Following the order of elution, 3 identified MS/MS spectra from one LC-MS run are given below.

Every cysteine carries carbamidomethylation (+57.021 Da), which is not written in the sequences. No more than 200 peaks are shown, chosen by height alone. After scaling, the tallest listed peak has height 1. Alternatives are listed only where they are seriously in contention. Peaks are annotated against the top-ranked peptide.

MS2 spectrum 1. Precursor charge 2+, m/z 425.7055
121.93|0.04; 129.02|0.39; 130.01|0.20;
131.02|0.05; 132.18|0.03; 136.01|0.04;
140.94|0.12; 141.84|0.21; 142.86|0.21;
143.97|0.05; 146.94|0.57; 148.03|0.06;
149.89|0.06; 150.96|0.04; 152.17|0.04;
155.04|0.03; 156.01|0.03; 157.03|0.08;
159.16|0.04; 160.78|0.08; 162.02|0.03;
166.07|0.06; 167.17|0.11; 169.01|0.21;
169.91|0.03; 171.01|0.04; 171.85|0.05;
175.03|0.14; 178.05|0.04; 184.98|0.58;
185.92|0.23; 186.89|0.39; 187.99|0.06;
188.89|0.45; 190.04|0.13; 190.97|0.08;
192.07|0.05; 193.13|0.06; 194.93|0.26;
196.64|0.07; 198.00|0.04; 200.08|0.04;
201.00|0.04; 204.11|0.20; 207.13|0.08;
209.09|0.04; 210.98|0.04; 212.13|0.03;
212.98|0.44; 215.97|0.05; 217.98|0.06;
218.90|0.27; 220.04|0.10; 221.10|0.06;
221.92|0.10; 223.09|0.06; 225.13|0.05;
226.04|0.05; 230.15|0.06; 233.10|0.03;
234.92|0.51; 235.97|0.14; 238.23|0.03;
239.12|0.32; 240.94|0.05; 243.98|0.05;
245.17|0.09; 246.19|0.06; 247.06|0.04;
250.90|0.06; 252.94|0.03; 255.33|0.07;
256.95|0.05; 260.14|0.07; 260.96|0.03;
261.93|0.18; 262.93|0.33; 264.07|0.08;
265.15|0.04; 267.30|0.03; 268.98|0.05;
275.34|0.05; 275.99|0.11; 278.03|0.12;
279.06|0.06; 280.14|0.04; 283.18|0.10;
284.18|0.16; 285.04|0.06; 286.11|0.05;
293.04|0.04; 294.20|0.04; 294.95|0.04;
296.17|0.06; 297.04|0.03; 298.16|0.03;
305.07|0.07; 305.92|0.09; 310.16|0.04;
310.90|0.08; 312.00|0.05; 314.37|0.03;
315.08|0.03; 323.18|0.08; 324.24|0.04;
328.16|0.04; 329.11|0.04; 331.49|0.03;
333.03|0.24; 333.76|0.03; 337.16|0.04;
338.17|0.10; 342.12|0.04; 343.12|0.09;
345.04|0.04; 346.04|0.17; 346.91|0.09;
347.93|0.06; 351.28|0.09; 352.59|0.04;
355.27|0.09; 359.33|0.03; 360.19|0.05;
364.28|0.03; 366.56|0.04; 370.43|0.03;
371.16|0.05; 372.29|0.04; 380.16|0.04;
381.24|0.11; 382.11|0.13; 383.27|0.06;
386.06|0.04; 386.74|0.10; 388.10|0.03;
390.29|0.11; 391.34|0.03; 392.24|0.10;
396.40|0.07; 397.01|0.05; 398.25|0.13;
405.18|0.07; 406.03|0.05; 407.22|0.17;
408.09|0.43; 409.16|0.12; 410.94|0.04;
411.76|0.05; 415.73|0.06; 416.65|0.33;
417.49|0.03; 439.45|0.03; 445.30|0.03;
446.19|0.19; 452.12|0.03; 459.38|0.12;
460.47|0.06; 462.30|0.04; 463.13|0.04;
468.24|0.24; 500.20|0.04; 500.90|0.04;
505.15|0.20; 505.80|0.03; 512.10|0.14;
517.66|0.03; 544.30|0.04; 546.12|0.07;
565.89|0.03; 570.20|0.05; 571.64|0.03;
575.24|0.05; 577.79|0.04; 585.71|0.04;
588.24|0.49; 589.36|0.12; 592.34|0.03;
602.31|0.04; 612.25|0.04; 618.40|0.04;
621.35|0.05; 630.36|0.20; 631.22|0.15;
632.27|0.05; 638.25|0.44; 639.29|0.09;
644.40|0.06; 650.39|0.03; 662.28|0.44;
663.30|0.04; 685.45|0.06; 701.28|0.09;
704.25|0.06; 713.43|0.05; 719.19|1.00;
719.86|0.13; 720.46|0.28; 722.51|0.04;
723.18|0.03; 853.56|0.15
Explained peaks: y1-H2O 129.02, y1 146.94, b2 188.89, y2 261.93, b3 275.99, y3 333.03, precursor-H2O++ 416.65, y4 446.19, y6 662.28, y6 isotope 663.30, y7 719.19
What it could be:
#1 MGSEIADK (confident)

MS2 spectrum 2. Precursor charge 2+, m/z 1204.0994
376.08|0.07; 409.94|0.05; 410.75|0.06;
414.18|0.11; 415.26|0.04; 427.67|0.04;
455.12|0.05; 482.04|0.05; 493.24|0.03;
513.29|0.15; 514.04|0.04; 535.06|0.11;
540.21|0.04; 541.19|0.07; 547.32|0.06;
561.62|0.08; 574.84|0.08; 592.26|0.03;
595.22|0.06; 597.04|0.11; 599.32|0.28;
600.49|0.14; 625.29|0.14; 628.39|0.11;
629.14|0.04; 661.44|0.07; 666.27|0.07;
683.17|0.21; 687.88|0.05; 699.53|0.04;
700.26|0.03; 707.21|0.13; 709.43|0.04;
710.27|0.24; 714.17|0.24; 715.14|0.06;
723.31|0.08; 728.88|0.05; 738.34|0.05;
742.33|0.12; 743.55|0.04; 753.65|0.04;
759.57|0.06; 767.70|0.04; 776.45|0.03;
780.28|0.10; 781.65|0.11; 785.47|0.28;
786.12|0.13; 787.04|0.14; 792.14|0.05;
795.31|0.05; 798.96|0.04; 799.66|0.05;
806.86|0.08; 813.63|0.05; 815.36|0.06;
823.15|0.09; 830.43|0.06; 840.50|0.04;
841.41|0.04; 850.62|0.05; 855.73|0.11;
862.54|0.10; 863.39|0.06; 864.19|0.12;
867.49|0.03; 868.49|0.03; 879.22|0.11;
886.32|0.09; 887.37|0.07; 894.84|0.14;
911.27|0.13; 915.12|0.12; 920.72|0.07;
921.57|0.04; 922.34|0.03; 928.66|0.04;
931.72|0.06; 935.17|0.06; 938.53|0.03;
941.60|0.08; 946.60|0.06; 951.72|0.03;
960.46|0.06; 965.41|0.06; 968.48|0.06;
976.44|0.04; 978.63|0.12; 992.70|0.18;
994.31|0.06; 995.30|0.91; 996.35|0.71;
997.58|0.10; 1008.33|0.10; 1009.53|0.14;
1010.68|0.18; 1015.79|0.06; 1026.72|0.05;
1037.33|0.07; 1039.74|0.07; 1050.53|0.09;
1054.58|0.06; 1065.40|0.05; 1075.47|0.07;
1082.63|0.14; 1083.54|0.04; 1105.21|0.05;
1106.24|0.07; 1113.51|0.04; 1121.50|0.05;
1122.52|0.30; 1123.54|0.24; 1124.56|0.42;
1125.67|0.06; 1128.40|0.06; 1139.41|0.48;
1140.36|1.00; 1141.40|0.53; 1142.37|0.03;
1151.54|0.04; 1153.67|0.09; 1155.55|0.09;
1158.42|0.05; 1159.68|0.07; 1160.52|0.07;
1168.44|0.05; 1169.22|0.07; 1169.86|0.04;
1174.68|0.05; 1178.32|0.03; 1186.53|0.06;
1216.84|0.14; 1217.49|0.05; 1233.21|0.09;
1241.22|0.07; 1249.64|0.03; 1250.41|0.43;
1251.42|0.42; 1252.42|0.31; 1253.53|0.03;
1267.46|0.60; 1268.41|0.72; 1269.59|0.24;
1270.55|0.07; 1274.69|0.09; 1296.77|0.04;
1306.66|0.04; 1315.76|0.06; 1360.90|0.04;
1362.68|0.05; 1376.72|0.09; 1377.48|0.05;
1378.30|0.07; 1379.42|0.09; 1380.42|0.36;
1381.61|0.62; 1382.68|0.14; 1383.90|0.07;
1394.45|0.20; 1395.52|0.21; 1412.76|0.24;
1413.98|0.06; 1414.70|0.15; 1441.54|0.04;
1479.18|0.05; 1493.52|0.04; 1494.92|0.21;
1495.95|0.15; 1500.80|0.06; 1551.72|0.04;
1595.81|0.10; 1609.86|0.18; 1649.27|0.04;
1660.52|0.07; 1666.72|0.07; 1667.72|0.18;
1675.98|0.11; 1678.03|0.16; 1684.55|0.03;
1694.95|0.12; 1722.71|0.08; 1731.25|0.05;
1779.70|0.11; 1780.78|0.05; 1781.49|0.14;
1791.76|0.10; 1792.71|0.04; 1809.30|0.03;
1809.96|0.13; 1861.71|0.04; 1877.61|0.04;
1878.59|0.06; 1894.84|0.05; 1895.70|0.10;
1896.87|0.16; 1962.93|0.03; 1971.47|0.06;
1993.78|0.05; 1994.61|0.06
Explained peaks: b4 414.18, b5 513.29, y5 599.32, y5 isotope 600.49, b6 628.39, y6 714.17, y6 isotope 715.14, b7 742.33, a9 886.32, y9 995.30, y9 isotope 996.35, b10-H2O 1009.53, y10-NH3 1065.40, y10 1082.63, y10 isotope 1083.54, b11-H2O or y11-NH3 1122.52, y11 1139.41, b11 1140.36, b11 isotope 1141.40, b12-H2O or y12-NH3 1250.41, y12 1267.46, b12 1268.41, b12 isotope 1269.59, y13 1380.42, b14-H2O 1394.45, b14-NH3 1395.52, b14 1412.76, y17 1779.70, b18-NH3 1791.76, b18-NH3 isotope 1792.71, y18 1894.84, y19 1993.78, y19 isotope 1994.61
What it could be:
#1 NSVLVDNGDLIQGSPLADYMSAK (confident)

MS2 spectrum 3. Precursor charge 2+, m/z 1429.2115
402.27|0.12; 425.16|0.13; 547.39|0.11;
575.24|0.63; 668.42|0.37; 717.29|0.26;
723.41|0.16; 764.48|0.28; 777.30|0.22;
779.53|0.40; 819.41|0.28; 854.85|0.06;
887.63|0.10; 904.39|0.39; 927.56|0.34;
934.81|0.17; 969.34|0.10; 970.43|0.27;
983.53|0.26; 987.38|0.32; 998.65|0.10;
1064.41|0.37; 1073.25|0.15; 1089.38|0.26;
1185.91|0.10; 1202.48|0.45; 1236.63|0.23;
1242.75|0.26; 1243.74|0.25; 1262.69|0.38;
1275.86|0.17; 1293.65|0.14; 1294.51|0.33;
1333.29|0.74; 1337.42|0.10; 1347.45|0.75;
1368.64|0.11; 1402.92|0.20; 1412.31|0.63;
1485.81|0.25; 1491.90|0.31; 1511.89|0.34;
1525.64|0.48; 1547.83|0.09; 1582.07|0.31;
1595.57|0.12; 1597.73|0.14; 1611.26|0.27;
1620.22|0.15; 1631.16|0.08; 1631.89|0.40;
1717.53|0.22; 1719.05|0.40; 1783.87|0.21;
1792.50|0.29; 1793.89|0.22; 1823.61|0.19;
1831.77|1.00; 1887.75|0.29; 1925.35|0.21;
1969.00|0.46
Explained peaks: y3 402.27, b4 425.16, b6-H2O 575.24, a8 723.41, y8 904.39, y9 1064.41, y11 or b12-H2O 1236.63, y12 1293.65, b13 1368.64, b15-NH3 1547.83, b18 1793.89
What it could be:
#1 [-17.0265]-QAELPASAEFINNPVGTACGFAVQLNR (probable)

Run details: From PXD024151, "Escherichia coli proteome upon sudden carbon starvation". The material is from Escherichia coli. Experimental condition: material: cells. The peptides result from digestion with trypsin. Instrument: LTQ Orbitrap Elite; fragmentation: CID. Fragment m/z values are accurate only to about 0.5.